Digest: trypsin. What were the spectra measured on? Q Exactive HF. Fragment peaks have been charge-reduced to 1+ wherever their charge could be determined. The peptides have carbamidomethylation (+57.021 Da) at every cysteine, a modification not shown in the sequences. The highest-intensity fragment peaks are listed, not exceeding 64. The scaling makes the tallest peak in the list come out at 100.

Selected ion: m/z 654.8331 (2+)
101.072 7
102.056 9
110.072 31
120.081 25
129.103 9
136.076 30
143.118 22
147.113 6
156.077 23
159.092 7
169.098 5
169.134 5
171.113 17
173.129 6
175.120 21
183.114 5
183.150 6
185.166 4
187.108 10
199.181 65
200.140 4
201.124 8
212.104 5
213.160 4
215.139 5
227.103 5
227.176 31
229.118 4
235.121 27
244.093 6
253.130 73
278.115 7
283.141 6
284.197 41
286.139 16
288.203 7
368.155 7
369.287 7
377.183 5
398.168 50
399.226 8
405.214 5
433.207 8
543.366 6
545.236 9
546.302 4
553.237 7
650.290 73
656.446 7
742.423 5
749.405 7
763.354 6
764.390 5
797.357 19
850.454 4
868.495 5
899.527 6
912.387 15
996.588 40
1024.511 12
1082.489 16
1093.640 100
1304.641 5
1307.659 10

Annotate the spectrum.
y(1): 156.077
y(2): 253.130
y(3): 368.155
y(5): 553.237
y(6): 650.290
y(7): 797.357
y(8): 912.387
y(10): 1082.489
b(2): 227.176
b(3): 284.197
y(2)-H2O: 235.121
a(2): 199.181
internal-LG-CO: 143.118
internal-LG: 171.113
internal-ID-CO: 201.124
internal-ID: 229.118
internal-QD: 244.093
internal-PGQ: 283.141
internal-GID: 286.139
internal-PGQD: 398.168
internal-LGID: 399.226
internal-GIDF: 433.207
immonium Q: 101.072
immonium H: 110.072
immonium F: 120.081

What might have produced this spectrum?
1) LLGIDFPGQDPH [secure, 99%]